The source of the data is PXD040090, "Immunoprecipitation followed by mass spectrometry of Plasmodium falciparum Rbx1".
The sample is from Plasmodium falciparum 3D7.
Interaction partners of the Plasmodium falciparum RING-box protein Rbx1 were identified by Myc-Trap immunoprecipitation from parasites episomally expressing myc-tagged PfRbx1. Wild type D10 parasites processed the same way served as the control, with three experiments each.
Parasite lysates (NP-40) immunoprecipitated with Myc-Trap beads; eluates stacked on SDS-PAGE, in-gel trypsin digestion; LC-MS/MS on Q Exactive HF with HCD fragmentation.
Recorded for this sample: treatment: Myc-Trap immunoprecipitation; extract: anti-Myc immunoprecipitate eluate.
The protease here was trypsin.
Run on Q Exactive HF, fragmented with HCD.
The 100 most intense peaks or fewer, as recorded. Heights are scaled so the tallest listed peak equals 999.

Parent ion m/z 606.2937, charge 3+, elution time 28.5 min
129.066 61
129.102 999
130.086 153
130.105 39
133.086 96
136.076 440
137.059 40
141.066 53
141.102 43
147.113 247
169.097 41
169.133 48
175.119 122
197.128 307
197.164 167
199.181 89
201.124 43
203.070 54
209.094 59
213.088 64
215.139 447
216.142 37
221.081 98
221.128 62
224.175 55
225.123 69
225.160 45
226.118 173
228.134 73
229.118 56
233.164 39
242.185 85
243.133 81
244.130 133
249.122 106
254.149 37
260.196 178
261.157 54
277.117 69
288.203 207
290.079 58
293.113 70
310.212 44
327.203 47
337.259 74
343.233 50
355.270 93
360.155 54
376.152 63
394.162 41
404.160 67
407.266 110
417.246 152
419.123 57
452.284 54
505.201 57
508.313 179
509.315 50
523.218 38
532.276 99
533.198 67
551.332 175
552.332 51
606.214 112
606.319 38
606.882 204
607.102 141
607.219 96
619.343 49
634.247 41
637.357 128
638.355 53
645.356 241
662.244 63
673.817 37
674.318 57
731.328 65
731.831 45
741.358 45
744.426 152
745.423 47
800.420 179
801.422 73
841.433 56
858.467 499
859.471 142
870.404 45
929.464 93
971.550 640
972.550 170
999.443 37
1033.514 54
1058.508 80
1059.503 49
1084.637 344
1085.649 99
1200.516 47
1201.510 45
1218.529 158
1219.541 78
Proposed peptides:
#1 ELIDKC(+57.02)EEYETFLK - high
Calculated mass: 1815.8601 Da; Bond coverage: 12 of 13; From protein: Hydroxymethyldihydropterin pyrophosphokinase-dihydropteroate synthase (PF3D7_0810800, Q8IAU3); Observed mass: 1815.859 Da; Order not fixed by the main ion series: E1-L2
Explained peaks: 129.102 y1-H2O; 130.086 y1-NH3; 130.105 y1-H2O isotope; 136.076 Imm-Y; 147.113 y1; 215.139 a2; 216.142 a2 isotope; 225.123 b2-H2O; 242.185 y2-H2O; 243.133 b2; 260.196 y2; 376.152 internal YET-H2O; 394.162 internal YET; 404.160 internal DKC(+57.02); 407.266 y3; 419.123 internal C(+57.02)EE; 508.313 y4; 509.315 y4 isotope; 533.198 internal DKC(+57.02)E; 619.343 y5-H2O; 637.357 y5; 638.355 y5 isotope; 673.817 y10++; 674.318 y10++ isotope; 731.328 y11++; 731.831 y11++ isotope; 741.358 b6-H2O; 800.420 y6; 801.422 y6 isotope; 870.404 b7-H2O; 929.464 y7; 999.443 b8-H2O; 1058.508 y8; 1059.503 y8 isotope; 1200.516 y9-H2O; 1201.510 y9-H2O isotope; 1218.529 y9; 1219.541 y9 isotope